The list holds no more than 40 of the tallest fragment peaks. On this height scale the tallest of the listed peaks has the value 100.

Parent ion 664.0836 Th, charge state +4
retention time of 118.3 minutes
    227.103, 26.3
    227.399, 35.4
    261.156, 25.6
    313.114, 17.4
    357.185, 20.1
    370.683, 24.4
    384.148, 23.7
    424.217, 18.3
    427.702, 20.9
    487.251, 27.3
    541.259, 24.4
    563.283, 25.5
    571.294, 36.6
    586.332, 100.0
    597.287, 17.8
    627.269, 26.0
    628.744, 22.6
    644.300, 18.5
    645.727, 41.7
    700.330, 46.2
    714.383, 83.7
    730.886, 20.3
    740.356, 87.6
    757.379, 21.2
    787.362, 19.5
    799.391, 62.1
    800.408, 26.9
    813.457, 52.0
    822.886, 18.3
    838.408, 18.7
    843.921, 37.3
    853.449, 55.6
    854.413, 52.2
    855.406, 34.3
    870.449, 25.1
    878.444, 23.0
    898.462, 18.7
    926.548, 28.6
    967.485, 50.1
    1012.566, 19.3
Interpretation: LPERDEINPEINEALVVEFYNK plus a sodium ion in place of a proton (+21.982 Da), site not determined
Assignment confidence: about even, 40%
Ions assigned:
- b6, 740.356
- y6, 799.391
- b7, 853.449
- b8, 967.485
- y5, 700.330
- y14^2, 843.921
- y4, 571.294
- internal-PERDE, 627.269
- y2, 261.156
- b6^2, 370.683
- b15^2, 878.444
- y12^2, 730.886
- y7, 898.462
- y3, 424.217
- b10^2, 597.287

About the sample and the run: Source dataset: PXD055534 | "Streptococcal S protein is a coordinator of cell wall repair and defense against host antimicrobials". The sample was prepared from Streptococcus pneumoniae D39. Experimental condition: strain: D39; material: cell lysate; medium: C+Y medium; time: exponential phase (OD600 0.2); extract: GFP-Trap pull-down. Cleavage enzyme: trypsin. Data acquired on Orbitrap Exploris 480.